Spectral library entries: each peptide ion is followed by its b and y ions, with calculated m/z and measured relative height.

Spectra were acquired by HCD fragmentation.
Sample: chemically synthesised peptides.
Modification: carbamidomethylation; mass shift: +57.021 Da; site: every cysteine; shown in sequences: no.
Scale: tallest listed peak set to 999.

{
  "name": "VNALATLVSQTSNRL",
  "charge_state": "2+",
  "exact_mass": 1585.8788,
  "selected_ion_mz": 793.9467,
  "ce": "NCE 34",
  "ms2": [[132.102, 30, "y1"], [214.119, 639, "b2"], [285.156, 999, "b3"], [288.203, 30, "y2"], [398.240, 100, "b4"], [402.246, 40, "y3"], [469.277, 50, "b5"], [489.278, 100, "y4"], [570.325, 40, "b6"], [590.326, 160, "y5"], [683.409, 30, "b7"], [718.384, 150, "y6"], [782.477, 10, "b8"], [805.416, 759, "y7"], [904.485, 779, "y8"], [1017.569, 350, "y9"], [1118.616, 689, "y10"], [1189.654, 699, "y11"], [1302.738, 200, "y12"], [1373.775, 120, "y13"], [1487.818, 20, "y14"]]
}

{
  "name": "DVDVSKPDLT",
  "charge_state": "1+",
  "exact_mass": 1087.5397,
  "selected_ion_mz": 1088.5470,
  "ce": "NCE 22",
  "ms2": [[215.103, 30, "b2"], [330.130, 370, "b3"], [429.198, 919, "b4"], [445.229, 90, "y4"], [516.230, 999, "b5"], [573.324, 220, "y5"], [644.325, 639, "b6"], [660.356, 400, "y6"], [741.378, 50, "b7"], [759.425, 330, "y7"], [856.405, 320, "b8"], [874.452, 120, "y8"], [969.489, 969, "b9"], [973.520, 180, "y9"]]
}

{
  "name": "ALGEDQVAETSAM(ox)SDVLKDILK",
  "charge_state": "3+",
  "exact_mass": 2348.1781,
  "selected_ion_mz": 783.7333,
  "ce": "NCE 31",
  "ms2": [[147.113, 250, "y1"], [185.128, 749, "b2"], [242.150, 330, "b3"], [260.197, 260, "y2"], [371.193, 100, "b4"], [373.281, 200, "y3"], [414.781, 10, "y7 2+"], [486.219, 100, "b5"], [488.308, 190, "y4"], [515.811, 40, "y9 2+"], [589.328, 60, "y10 2+"], [614.278, 70, "b6"], [616.403, 200, "y5"], [624.847, 70, "y11 2+"], [668.363, 160, "y12 2+"], [713.346, 110, "b7"], [718.887, 340, "y13 2+"], [729.487, 190, "y6"], [783.408, 330, "y14 2+"], [818.927, 999, "y15 2+"], [828.555, 160, "y7"], [868.461, 430, "y16 2+"], [913.426, 30, "b9"], [932.490, 130, "y17 2+"], [943.582, 100, "y8"], [990.004, 260, "y18 2+"], [1030.614, 230, "y9"], [1045.502, 20, "b20 2+"], [1054.525, 60, "y19 2+"], [1083.036, 599, "y20 2+"], [1139.578, 20, "y21 2+"], [1177.650, 140, "y10"], [1248.687, 110, "y11"], [1335.719, 130, "y12"], [1436.766, 150, "y13"], [1565.809, 70, "y14"], [1636.846, 130, "y15"], [1735.915, 10, "y16"]]
}

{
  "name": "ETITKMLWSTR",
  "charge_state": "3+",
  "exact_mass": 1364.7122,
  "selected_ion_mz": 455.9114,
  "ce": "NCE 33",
  "ms2": [[175.119, 250, "y1"], [182.103, 10, "y3 2+"], [231.098, 50, "b2"], [275.143, 30, "y4 2+"], [276.167, 120, "y2"], [344.182, 10, "b3"], [363.199, 999, "y3"], [461.252, 190, "y7 2+"], [511.776, 230, "y8 2+"], [549.278, 949, "y4"], [568.318, 70, "y9 2+"], [618.842, 30, "y10 2+"], [662.362, 420, "y5"], [704.365, 10, "b6"], [793.403, 490, "y6"], [921.497, 70, "y7"], [1022.545, 50, "y8"]]
}

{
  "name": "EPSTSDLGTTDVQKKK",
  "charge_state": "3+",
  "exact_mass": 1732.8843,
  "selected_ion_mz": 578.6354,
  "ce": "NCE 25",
  "ms2": [[147.113, 20, "y1"], [275.208, 20, "y2"], [315.719, 20, "y5 2+"], [502.790, 170, "y9 2+"], [559.332, 170, "y10 2+"], [616.846, 330, "y11 2+"], [660.362, 999, "y12 2+"], [710.886, 300, "y13 2+"], [754.402, 779, "y14 2+"], [846.504, 10, "y7"], [947.552, 10, "y8"], [1004.573, 20, "y9"]]
}

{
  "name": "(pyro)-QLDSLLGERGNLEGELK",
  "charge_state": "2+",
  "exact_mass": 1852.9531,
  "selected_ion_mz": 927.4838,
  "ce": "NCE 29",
  "ms2": [[147.113, 420, "y1"], [225.123, 40, "b2"], [260.197, 679, "y2"], [340.150, 70, "b3"], [389.239, 60, "y3"], [427.182, 310, "b4"], [446.261, 549, "y4"], [508.280, 50, "y9 2+"], [540.266, 250, "b5"], [575.304, 110, "y5"], [601.312, 100, "y11 2+"], [640.336, 60, "b12 2+"], [653.350, 120, "b6"], [657.854, 110, "y12 2+"], [688.388, 50, "y6"], [710.372, 40, "b7"], [714.396, 60, "y13 2+"], [757.912, 999, "y14 2+"], [815.426, 60, "y15 2+"], [859.452, 100, "y8"], [995.516, 110, "b9"], [1015.553, 80, "y9"], [1166.580, 150, "b11"], [1201.617, 280, "y11"], [1279.664, 210, "b12"], [1314.701, 150, "y12"], [1408.707, 430, "b13"], [1465.728, 130, "b14"], [1594.771, 619, "b15"], [1707.855, 290, "b16"]]
}

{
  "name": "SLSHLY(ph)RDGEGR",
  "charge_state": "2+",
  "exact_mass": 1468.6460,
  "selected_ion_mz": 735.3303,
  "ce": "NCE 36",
  "ms2": [[175.119, 360, "y1"], [201.123, 160, "b2"], [232.140, 729, "y2"], [418.204, 999, "y4"], [425.214, 250, "b4"], [533.231, 170, "y5"], [538.298, 100, "b5"], [591.756, 260, "y9 2+"], [635.272, 350, "y10 2+"], [648.274, 40, "b11 2+"], [691.814, 40, "y11 2+"], [932.362, 150, "y7"], [1045.446, 90, "y8"], [1052.456, 420, "b8"], [1238.520, 160, "b10"]]
}